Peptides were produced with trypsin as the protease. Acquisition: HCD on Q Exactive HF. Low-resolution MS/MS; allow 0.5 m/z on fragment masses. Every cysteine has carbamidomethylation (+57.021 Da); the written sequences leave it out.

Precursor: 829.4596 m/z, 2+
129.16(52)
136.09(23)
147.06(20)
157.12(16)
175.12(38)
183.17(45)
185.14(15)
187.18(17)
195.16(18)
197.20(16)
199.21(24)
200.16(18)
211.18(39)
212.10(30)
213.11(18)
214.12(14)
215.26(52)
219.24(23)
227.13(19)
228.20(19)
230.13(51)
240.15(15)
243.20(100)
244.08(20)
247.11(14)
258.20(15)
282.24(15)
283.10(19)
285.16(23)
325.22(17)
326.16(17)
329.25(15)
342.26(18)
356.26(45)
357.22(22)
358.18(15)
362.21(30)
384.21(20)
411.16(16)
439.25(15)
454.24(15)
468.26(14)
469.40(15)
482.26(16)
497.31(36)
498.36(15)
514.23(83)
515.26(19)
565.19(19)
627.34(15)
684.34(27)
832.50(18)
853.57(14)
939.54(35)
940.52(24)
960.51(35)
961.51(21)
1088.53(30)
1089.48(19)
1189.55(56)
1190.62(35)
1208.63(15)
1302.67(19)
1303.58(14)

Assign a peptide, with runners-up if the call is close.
{"LELLTQEFGIPIER": "firm"}

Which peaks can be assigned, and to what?
157.12 y1-H2O | 175.12 y1 | 215.26 a2 | 243.20 b2 | 356.26 b3 | 469.40 b4 | 514.23 y4 | 515.26 y4 iso1 | 627.34 y5 | 684.34 y6 | 960.51 y8 | 961.51 y8 iso1 | 1088.53 y9 | 1089.48 y9 iso1 | 1189.55 y10 | 1190.62 y10 iso1 | 1302.67 y11 | 1303.58 y11 iso1

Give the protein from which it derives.
Alanine--tRNA ligase, cytoplasmic (AARS1, P49588), residues 119 to 132.

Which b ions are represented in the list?
b2, b3 and b4.

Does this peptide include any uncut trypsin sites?
No, none.